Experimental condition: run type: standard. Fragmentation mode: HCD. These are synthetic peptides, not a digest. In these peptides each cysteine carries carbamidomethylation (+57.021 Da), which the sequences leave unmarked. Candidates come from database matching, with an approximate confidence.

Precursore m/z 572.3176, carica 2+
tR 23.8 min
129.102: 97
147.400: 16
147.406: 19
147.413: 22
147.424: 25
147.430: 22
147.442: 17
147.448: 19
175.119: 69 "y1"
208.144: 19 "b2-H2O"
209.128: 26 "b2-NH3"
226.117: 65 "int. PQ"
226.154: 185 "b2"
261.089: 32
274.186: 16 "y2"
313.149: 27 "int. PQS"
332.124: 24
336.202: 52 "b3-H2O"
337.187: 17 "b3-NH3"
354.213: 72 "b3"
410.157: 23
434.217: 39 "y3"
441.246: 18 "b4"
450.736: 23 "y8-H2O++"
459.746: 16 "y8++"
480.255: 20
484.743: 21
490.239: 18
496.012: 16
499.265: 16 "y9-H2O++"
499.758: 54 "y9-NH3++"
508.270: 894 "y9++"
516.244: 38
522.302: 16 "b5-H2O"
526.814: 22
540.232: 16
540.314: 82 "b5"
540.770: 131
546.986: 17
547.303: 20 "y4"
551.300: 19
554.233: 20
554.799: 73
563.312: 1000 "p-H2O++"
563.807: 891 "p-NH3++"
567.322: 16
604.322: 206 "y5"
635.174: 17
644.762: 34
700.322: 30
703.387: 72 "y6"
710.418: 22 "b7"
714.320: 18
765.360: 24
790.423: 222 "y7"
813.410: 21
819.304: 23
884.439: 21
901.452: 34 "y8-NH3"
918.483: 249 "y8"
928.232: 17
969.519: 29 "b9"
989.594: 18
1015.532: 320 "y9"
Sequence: KPQSVGICVR - 0.99
Modifications: only the fixed ones; Molecular formula: C48H86N16O14S; Calculated mass: 1142.6230 Da